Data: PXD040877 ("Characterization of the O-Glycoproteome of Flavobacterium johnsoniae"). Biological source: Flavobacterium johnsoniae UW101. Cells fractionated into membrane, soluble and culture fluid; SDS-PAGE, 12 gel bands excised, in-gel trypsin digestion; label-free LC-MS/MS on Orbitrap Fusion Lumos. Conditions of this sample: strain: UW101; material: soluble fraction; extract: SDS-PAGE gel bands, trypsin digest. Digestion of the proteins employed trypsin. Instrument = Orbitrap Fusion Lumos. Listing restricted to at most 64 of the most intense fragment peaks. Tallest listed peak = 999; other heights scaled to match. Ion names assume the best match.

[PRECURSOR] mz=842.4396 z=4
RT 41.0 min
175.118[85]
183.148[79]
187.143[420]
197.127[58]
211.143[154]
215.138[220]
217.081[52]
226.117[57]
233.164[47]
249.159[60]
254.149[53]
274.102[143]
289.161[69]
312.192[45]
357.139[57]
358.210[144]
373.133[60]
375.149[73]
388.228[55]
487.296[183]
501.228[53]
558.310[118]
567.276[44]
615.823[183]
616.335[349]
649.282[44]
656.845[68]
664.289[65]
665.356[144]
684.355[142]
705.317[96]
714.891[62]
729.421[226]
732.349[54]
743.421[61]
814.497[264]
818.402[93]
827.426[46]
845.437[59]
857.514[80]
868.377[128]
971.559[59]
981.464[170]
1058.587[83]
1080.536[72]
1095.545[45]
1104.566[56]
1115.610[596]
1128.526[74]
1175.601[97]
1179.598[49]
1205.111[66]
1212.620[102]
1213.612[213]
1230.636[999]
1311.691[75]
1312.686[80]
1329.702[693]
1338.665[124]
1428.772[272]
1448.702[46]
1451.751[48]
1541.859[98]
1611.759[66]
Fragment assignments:
175.12 y1
289.16 y2
388.23 y3
487.30 y4
616.34 y5
729.42 y6
857.51 y7
971.56 y8
1058.59 y9
1115.61 y10
558.31 y10++
1230.64 y11
615.82 y11++
1329.70 y12
665.36 y12++
1428.77 y13
714.89 y13++
1541.86 y14
1205.11 y22++
215.14 b2
845.44 b8
1212.62 y11-H2O
1213.61 y11-NH3
1311.69 y12-H2O
1312.69 y12-NH3
656.85 y12-NH3++
197.13 b2-H2O
254.15 b3-H2O
567.28 b6-H2O
827.43 b8-H2O
187.14 a2
183.15 internal PL-CO
211.14 internal PL
217.08 internal DT
274.10 internal TGD
312.19 internal TPL
358.21 internal PLF
373.13 internal DDAA
375.15 internal TGDT
Candidates:
- ITGDTPLFIGFKDDAAYIVVN[Deamidated]GSNKIEVVNR | firm
Formula: C152H240N38O48
Calculated monoisotopic mass: 3365.7507 Da
Mass error: -6.4 ppm
Intensity explained: 76%
Bonds covered: 17 of 30
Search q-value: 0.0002
Organism: Flavobacterium johnsoniae
Measured neutral mass: 3365.729 Da